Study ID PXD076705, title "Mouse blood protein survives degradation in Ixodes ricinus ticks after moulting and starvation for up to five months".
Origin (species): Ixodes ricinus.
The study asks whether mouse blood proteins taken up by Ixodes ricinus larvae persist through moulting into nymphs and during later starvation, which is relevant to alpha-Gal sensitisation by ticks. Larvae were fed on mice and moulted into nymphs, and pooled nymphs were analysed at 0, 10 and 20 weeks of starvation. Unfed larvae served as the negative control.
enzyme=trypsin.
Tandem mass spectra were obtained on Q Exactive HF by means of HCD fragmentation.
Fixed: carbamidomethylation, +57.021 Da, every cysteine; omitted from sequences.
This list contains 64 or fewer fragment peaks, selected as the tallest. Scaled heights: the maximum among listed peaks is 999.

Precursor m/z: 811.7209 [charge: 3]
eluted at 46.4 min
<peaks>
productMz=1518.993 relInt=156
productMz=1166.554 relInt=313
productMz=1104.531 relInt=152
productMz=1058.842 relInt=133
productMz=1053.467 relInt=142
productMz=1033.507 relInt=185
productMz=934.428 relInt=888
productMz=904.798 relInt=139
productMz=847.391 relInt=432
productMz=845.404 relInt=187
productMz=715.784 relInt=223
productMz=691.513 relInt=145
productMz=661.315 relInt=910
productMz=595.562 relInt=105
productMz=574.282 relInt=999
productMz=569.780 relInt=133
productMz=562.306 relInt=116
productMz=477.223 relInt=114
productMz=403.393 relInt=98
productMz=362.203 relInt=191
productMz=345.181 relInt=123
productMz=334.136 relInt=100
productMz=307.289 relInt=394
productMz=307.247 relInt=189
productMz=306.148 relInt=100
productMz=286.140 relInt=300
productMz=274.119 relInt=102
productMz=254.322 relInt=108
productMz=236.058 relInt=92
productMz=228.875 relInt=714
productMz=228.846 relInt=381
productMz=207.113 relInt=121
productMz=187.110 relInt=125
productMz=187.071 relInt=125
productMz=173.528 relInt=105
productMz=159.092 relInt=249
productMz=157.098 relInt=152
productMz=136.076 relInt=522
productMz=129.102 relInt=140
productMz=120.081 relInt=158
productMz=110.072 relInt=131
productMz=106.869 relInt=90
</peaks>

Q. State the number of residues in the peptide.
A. Residue count: 24.

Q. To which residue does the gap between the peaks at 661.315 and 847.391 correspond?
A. Difference 186.076, in line with tryptophan (W) (residue mass 186.079).

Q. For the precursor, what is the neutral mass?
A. 2432.141 Da, which is the difference m/z − 1.00728 multiplied by 3.

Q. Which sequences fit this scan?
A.
1. VGEFGSPAHGGGIYAVSWSPDNTK, probability 0.99

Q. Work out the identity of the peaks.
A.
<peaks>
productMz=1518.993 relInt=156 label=unknown
productMz=1166.554 relInt=313 label=b(13)
productMz=1104.531 relInt=152 label=y(10)
productMz=1058.842 relInt=133 label=unknown
productMz=1053.467 relInt=142 label=b(12)
productMz=1033.507 relInt=185 label=y(9)
productMz=934.428 relInt=888 label=y(8)
productMz=904.798 relInt=139 label=unknown
productMz=847.391 relInt=432 label=y(7)
productMz=845.404 relInt=187 label=unknown
productMz=715.784 relInt=223 label=unknown
productMz=691.513 relInt=145 label=unknown
productMz=661.315 relInt=910 label=y(6)
productMz=595.562 relInt=105 label=unknown
productMz=574.282 relInt=999 label=y(5)
productMz=569.780 relInt=133 label=unknown
productMz=562.306 relInt=116 label=unknown
productMz=477.223 relInt=114 label=y(4)
productMz=403.393 relInt=98 label=unknown
productMz=362.203 relInt=191 label=y(3)
productMz=345.181 relInt=123 label=y(3)-NH3
productMz=334.136 relInt=100 label=unknown
productMz=307.289 relInt=394 label=unknown
productMz=307.247 relInt=189 label=unknown
productMz=306.148 relInt=100 label=unknown
productMz=286.140 relInt=300 label=b(3)
productMz=274.119 relInt=102 label=SW internal
productMz=254.322 relInt=108 label=unknown
productMz=236.058 relInt=92 label=unknown
productMz=228.875 relInt=714 label=unknown
productMz=228.846 relInt=381 label=unknown
productMz=207.113 relInt=121 label=unknown
productMz=187.110 relInt=125 label=VS internal
productMz=187.071 relInt=125 label=GE internal
productMz=173.528 relInt=105 label=unknown
productMz=159.092 relInt=249 label=imm. W
productMz=157.098 relInt=152 label=b(2)
productMz=136.076 relInt=522 label=imm. Y
productMz=129.102 relInt=140 label=a(2)
productMz=120.081 relInt=158 label=imm. F
productMz=110.072 relInt=131 label=imm. H
productMz=106.869 relInt=90 label=unknown
</peaks>

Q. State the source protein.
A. Putative wd40 repeat stress protein/actin (A0A131Y3J7), residues 224 to 247; it is shared, with other genes numbering 1.

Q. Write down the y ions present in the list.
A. y3, y4, y5, y6, y7, y8, y9 and y10.

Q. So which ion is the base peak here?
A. The signal at m/z 574.282 is annotated y(5): the last 5 residues (PDNTK), charge 1+.